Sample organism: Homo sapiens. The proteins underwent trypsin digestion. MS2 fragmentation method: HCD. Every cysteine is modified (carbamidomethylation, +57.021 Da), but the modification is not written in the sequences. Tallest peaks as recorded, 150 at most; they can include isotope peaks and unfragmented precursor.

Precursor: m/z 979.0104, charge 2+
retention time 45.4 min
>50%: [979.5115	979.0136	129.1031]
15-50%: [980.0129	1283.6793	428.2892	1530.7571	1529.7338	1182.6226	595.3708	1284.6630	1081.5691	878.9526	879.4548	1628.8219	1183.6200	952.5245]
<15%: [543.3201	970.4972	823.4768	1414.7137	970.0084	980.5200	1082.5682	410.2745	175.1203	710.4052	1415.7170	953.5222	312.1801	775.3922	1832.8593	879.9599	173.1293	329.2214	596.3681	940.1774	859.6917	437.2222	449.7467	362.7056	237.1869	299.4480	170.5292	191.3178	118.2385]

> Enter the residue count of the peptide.
17 residues.

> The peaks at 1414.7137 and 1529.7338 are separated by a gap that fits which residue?
The spacing of 115.0201 matches aspartate (D), whose residue mass is 115.0269.

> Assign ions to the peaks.
- 175.1203: y1 +R
- 312.1801: y2 +H
- 595.3708: y5 +ALV
- 710.4052: y6 +D
- 823.4768: y7 +I
- 952.5245: y8 +E
- 1081.5691: y9 +E
- 1182.6226: y10 +T
- 1283.6793: y11 +T
- 1414.7137: y12 +M
- 1529.7338: y13 +D
- 1628.8219: y14 +V
- 878.9526: y15++ +K
- 329.2214: b3 +SLK
- 428.2892: b4 +V
- 543.3201: b5 +D
- 410.2745: b4-H2O
- 173.1293: a2
- 970.0084: precursor-H2O++
- 970.4972: precursor-NH3++
- 979.0136: precursor++
- 879.4548: y15++ isotope
- 879.9599: y15++ 2nd isotope
- 953.5222: y8 isotope
- 979.5115: precursor++ isotope
- 980.0129: precursor++ 2nd isotope
- 980.5200: precursor++ 3rd isotope
- 1082.5682: y9 isotope
- 1183.6200: y10 isotope
- 1415.7170: y12 isotope

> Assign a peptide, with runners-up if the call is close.
SLKVDMTTEEIDALVHR
Probability: 0.99

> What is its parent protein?
Methionine aminopeptidase 1D, mitochondrial (METAP1D, Q6UB28), residues 114 to 130.

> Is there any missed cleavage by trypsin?
missed=1; after K3.

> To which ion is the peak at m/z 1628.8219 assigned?
The ion at m/z 1628.8219 is y14, corresponding to the last 14 residues (VDMTTEEIDALVHR), charge 1+.

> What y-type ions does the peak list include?
y1, y2, y5, y6, y7, y8, y9, y10, y11, y12, y13, y14 and y15.